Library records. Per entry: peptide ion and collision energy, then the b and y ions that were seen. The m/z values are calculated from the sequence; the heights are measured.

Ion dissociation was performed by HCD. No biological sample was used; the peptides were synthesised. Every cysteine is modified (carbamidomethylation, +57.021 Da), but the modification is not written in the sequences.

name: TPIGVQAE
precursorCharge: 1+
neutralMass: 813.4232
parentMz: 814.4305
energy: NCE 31
msms:
  148.060: 15  # y1
  199.108: 25  # b2
  312.192: 36  # b3
  347.156: 25  # y3
  369.213: 100  # b4
  468.282: 96  # b5
  596.340: 55  # b6
  667.377: 28  # b7
  713.383: 26  # y7

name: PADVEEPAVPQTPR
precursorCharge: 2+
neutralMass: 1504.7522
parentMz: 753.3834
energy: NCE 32
msms:
  169.097: 10  # b2
  175.119: 4  # y1
  272.172: 4  # y2
  284.124: 48  # b3
  373.219: 2  # y3
  383.193: 17  # b4
  512.235: 15  # b5
  598.331: 56  # y5
  641.278: 17  # b6
  697.399: 4  # y6
  768.436: 5  # y7
  809.368: 5  # b8
  865.489: 100  # y8
  908.436: 4  # b9
  994.532: 25  # y9
  1123.574: 27  # y10
  1222.643: 7  # y11
  1337.670: 7  # y12
  1408.707: 2  # y13

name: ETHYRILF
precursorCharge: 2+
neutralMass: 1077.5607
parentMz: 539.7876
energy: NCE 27
msms:
  166.086: 18  # y1
  231.098: 6  # b2
  279.170: 10  # y2
  344.164: 3  # b5^2
  368.156: 10  # b3
  400.706: 20  # b6^2
  424.742: 100  # y6^2
  457.248: 29  # b7^2
  475.266: 29  # y7^2
  548.355: 18  # y4
  687.321: 5  # b5
  711.419: 51  # y5
  800.405: 15  # b6
  848.478: 20  # y6
  913.489: 7  # b7

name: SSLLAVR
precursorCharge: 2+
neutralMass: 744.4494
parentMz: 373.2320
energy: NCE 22
msms:
  175.071: 26  # b2
  175.119: 5  # y1
  229.658: 2  # y4^2
  274.187: 8  # y2
  286.200: 18  # y5^2
  288.155: 16  # b3
  329.716: 3  # y6^2
  345.224: 67  # y3
  401.239: 3  # b4
  458.309: 100  # y4
  472.277: 1  # b5
  571.393: 66  # y5
  658.425: 8  # y6

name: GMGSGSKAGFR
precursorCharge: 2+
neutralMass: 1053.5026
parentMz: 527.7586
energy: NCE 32
msms:
  175.119: 23  # y1
  189.069: 23  # b2
  246.091: 11  # b3
  361.701: 14  # y7^2
  379.209: 22  # y3
  405.217: 22  # y8^2
  433.728: 100  # y9^2
  450.246: 39  # y4
  499.248: 38  # y10^2
  578.341: 16  # y5
  665.373: 13  # y6
  676.308: 5  # b8
  722.394: 38  # y7
  809.426: 21  # y8
  866.448: 85  # y9

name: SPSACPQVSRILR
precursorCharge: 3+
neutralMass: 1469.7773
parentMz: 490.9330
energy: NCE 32
msms:
  175.119: 5  # y1
  185.092: 12  # b2
  272.124: 2  # b3
  484.804: 28  # y8^2
  564.819: 23  # y9^2
  600.338: 33  # y10^2
  643.854: 100  # y11^2
  648.840: 5  # b12^2
  692.380: 7  # y12^2

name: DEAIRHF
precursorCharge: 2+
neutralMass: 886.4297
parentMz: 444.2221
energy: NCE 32
msms:
  166.086: 17  # y1
  245.077: 54  # b2
  286.669: 3  # y4^2
  303.145: 16  # y2
  316.114: 14  # b3
  322.187: 18  # y5^2
  361.683: 5  # b6^2
  386.709: 9  # y6^2
  459.246: 28  # y3
  572.330: 41  # y4
  585.299: 21  # b5
  643.367: 100  # y5
  722.358: 11  # b6
  772.410: 4  # y6

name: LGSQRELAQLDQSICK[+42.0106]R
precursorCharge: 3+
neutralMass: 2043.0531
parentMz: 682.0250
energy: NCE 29
msms:
  171.113: 9  # b2
  175.119: 15  # y1
  253.131: 2  # y3^2
  258.145: 3  # b3
  309.673: 7  # y4^2
  336.177: 2  # b6^2
  345.224: 11  # y2
  386.203: 2  # b4
  392.719: 7  # b7^2
  417.219: 7  # y6^2
  428.238: 9  # b8^2
  492.267: 53  # b9^2
  505.255: 77  # y3
  531.274: 5  # y8^2
  542.305: 7  # b5
  548.809: 10  # b10^2
  606.323: 22  # b11^2
  618.339: 52  # y4
  670.352: 3  # b12^2
  671.347: 16  # b6
  705.371: 100  # y5
  713.868: 8  # b13^2
  784.431: 29  # b7
  829.936: 3  # y13^2
  833.430: 65  # y6
  855.468: 59  # b8
  937.481: 8  # y15^2
  948.457: 91  # y7
  965.992: 15  # y16^2
  983.527: 71  # b9
  1061.541: 32  # y8
  1096.611: 16  # b10
  1189.599: 3  # y9
  1211.638: 21  # b11

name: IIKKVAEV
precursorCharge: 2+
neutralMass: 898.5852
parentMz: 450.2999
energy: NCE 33
msms:
  118.086: 21  # y1
  227.175: 16  # b2
  242.186: 4  # b4^2
  247.129: 3  # y2
  318.166: 3  # y3
  393.758: 16  # y7^2
  483.365: 4  # b4
  545.329: 22  # y5
  582.434: 3  # b5
  653.471: 7  # b6
  673.424: 100  # y6
  782.513: 6  # b7
  786.508: 32  # y7

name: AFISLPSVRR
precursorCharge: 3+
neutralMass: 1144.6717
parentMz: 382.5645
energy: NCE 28
msms:
  175.119: 7  # y1
  219.113: 15  # b2
  307.690: 29  # y5^2
  364.232: 9  # y6^2
  407.748: 65  # y7^2
  464.290: 100  # y8^2
  517.320: 2  # y4
  537.825: 10  # y9^2
  614.373: 15  # y5
  814.489: 2  # y7

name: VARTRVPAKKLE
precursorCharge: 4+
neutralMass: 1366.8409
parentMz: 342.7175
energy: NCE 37
msms:
  148.060: 24  # y1
  171.113: 2  # b2
  228.482: 2  # b6^3
  261.145: 7  # y2
  292.685: 100  # b5^2
  327.214: 5  # b3
  342.219: 15  # b6^2
  343.216: 3  # y6^2
  369.908: 2  # b10^3
  389.239: 12  # y3
  390.746: 5  # b7^2
  407.603: 2  # b11^3
  423.598: 4  # y11^3
  426.264: 6  # b8^2
  490.312: 15  # b9^2
  517.334: 6  # y4
  554.359: 6  # b10^2
  584.363: 2  # b5
  588.372: 2  # y5
  685.424: 1  # y6
  780.484: 2  # b7
  851.521: 2  # b8

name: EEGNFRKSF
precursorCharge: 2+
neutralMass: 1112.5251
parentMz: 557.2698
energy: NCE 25
msms:
  166.086: 15  # y1
  253.118: 30  # y2
  259.092: 30  # b2
  342.695: 3  # y5^2
  381.213: 9  # y3
  399.716: 5  # y6^2
  428.227: 100  # y7^2
  430.157: 3  # b4
  431.214: 5  # b7^2
  474.730: 81  # b8^2
  492.749: 71  # y8^2
  537.314: 17  # y4
  684.383: 22  # y5
  733.326: 10  # b6
  798.426: 12  # y6
  855.447: 87  # y7
  861.421: 31  # b7
  948.453: 6  # b8
  984.490: 4  # y8

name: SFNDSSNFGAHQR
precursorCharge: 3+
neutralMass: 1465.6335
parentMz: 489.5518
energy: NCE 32
msms:
  175.119: 16  # y1
  220.622: 4  # y3^2
  235.108: 35  # b2
  256.140: 2  # y4^2
  284.651: 7  # y5^2
  303.178: 29  # y2
  349.151: 3  # b3
  358.185: 15  # y6^2
  415.207: 14  # y7^2
  440.236: 37  # y3
  458.723: 23  # y8^2
  502.239: 42  # y9^2
  511.274: 20  # y4
  559.752: 33  # y10^2
  568.295: 100  # y5
  616.774: 48  # y11^2
  690.308: 1  # y12^2
  715.363: 43  # y6
  829.406: 23  # y7
  916.438: 22  # y8
  1003.470: 18  # y9
  1118.497: 2  # y10

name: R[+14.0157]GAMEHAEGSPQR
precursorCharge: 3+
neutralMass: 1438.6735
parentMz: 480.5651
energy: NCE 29
msms:
  175.119: 7  # y1
  200.619: 1  # y3^2
  348.666: 100  # b6^2
  384.185: 29  # b7^2
  400.230: 10  # y3
  430.223: 8  # b4
  441.215: 13  # y8^2
  448.706: 20  # b8^2
  477.217: 9  # b9^2
  487.262: 5  # y4
  520.733: 7  # b10^2
  544.284: 40  # y5
  559.266: 68  # b5
  635.286: 2  # y12^2
  673.326: 53  # y6
  696.325: 6  # b6
  744.363: 54  # y7
  881.422: 3  # y8